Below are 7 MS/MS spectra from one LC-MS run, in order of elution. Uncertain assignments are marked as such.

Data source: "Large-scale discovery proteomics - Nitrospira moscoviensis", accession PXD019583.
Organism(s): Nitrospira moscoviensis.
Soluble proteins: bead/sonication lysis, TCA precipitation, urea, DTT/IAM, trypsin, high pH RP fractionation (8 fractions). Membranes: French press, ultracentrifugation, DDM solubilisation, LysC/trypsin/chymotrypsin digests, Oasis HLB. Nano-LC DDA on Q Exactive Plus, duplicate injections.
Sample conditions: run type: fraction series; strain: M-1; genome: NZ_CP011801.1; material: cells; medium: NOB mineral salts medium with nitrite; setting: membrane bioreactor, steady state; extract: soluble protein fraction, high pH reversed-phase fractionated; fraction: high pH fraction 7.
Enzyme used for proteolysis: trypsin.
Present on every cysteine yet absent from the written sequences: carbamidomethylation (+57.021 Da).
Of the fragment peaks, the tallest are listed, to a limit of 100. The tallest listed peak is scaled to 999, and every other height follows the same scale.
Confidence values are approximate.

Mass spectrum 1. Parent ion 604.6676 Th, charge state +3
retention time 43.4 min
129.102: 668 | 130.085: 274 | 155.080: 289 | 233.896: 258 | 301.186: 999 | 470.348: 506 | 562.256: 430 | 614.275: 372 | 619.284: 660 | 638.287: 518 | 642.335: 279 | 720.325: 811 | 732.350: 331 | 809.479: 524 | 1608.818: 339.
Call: KVTPAVVNIAVTGGGEGSR
Reliability: low, 60%
Interpreted peaks: 562.26 = y6; 619.28 = y7; 720.33 = y8; 809.48 = b8

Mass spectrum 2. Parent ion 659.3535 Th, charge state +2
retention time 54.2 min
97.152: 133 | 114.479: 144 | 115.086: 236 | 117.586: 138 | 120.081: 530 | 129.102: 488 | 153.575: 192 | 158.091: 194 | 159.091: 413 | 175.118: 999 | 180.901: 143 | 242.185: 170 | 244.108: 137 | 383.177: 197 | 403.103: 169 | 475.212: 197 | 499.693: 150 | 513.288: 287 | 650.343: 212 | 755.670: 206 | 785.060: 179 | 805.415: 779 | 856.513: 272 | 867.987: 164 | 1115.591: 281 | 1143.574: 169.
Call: LGWRPAVSFER
Reliability: low, 60%
Interpreted peaks: 120.08 = imm F; 158.09 = y1-NH3; 159.09 = imm W; 175.12 = y1; 244.11 = GW internal; 513.29 = b4; 650.34 = p-H2O++; 805.42 = y7; 1143.57 = b10

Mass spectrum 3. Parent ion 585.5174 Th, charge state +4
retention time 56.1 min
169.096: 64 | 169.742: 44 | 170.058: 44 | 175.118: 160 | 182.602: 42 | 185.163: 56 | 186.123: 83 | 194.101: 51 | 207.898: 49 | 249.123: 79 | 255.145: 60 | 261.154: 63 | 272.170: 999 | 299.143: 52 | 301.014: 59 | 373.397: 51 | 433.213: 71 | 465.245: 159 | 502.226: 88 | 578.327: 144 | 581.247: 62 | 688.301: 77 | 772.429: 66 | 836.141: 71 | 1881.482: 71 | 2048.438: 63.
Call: YKEFMSATGHPAPAYWDDPR
Reliability: high, 90%
Interpreted peaks: 169.10 = PA internal; 175.12 = y1; 194.10 = y3++; 255.15 = y2-NH3; 272.17 = y2; 502.23 = y4; 688.30 = y5

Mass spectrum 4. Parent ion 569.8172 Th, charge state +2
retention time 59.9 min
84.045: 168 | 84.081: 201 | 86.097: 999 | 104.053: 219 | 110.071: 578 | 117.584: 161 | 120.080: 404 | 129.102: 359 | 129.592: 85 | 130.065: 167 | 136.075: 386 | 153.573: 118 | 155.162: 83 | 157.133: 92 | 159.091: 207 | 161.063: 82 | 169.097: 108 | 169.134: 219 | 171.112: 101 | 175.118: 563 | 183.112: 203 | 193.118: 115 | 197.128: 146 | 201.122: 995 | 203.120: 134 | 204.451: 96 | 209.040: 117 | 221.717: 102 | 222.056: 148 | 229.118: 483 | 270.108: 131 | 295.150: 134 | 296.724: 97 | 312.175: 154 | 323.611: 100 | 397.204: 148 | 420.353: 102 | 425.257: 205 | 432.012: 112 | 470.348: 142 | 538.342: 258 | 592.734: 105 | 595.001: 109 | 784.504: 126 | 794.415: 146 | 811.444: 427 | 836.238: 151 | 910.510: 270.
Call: EVVSWLLHR
Reliability: very high, 99%
Interpreted peaks: 84.05 = imm E-H2O; 86.10 = imm L/I; 110.07 = imm H; 159.09 = imm W; 175.12 = y1; 201.12 = a2; 229.12 = b2; 295.15 = y2-NH3; 312.18 = y2; 397.20 = b4-H2O; 425.26 = y3; 538.34 = y4; 794.42 = y6-NH3; 811.44 = y6; 910.51 = y7

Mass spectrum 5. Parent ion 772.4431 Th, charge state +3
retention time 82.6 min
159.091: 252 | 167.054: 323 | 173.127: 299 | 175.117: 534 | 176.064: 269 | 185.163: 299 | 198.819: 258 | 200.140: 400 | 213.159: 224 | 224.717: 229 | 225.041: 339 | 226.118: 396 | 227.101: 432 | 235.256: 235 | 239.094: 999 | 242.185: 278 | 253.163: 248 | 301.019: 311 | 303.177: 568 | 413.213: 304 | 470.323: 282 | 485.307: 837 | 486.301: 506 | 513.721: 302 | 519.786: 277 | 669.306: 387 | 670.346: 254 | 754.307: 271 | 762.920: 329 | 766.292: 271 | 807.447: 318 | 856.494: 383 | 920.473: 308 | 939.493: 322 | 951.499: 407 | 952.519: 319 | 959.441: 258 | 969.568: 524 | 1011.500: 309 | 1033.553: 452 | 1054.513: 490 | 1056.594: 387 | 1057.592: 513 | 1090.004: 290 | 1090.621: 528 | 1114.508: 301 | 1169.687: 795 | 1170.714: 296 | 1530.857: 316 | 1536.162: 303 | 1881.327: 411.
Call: IKFTEETALILSLENKPGALK
Reliability: high, 90%
Interpreted peaks: 226.12 = PGA internal; 242.19 = b2; 485.31 = y5; 856.49 = y8; 920.47 = b8; 969.57 = y9; 1033.55 = b9; 1056.59 = y10; 1057.59 = y10 13C; 1169.69 = y11

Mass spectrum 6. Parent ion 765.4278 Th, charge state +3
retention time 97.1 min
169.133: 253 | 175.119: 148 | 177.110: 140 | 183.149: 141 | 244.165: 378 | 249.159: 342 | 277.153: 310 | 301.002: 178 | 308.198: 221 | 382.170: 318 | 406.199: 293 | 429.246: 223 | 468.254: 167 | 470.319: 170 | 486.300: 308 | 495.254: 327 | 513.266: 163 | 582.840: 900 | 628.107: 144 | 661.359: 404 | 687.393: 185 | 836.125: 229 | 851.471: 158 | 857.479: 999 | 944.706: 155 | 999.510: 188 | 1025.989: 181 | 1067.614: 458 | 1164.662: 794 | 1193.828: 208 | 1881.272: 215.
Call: YLEVLPGSASLPPLPVGSTLAGR
Reliability: high, 90%
Interpreted peaks: 175.12 = y1; 249.16 = a2; 277.15 = b2; 406.20 = b3; 429.25 = y9++; 513.27 = PGSASL internal; 582.84 = y12++; 661.36 = y7; 857.48 = y9; 999.51 = b10-H2O; 1067.61 = y11; 1164.66 = y12

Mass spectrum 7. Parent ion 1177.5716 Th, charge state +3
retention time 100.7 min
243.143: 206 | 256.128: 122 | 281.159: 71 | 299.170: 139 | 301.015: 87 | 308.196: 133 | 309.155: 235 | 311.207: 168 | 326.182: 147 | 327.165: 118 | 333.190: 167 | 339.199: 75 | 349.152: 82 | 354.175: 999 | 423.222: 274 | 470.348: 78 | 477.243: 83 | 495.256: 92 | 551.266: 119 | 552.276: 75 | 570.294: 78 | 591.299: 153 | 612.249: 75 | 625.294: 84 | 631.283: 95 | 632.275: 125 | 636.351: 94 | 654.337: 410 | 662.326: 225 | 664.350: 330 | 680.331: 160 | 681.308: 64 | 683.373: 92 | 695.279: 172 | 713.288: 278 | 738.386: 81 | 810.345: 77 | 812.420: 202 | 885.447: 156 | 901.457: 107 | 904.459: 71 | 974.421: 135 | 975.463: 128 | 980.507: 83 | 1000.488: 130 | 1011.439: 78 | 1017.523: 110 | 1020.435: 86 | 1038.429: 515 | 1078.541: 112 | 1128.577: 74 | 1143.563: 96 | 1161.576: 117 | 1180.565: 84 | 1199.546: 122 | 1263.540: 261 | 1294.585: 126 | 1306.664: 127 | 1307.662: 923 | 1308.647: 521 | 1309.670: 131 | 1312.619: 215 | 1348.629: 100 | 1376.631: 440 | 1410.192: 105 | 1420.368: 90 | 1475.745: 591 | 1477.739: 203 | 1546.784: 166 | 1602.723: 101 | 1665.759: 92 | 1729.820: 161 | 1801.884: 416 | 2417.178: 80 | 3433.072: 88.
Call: PEHTM(+15.99)TPPMPGAIPGAQPGTAPAPPIDFLEYWK
Reliability: high, 90%
Interpreted peaks: 256.13 = PGT internal; 308.20 = PPI internal; 327.17 = PGTA internal; 333.19 = y2; 339.20 = PGAI internal; 354.18 = PGAQ internal; 423.22 = PPID internal; 495.26 = PGTAPA internal; 551.27 = PPMPGA internal; 612.25 = b5; 625.29 = y4; 632.28 = b12++; 654.34 = y10++; 683.37 = PPIDFL internal; 695.28 = b6-H2O; 713.29 = b6; 738.39 = y5; 810.35 = b7; 885.45 = y6; 901.46 = y16++; 1000.49 = y7; 1020.44 = b9-H2O; 1038.43 = b9; 1161.58 = y22-NH3++; 1199.55 = b12-CH4SO; 1263.54 = b12; 1307.66 = y10; 1348.63 = a13; 1376.63 = b13; 1475.75 = y12; 1546.78 = y13; 1729.82 = b17; 1801.88 = y16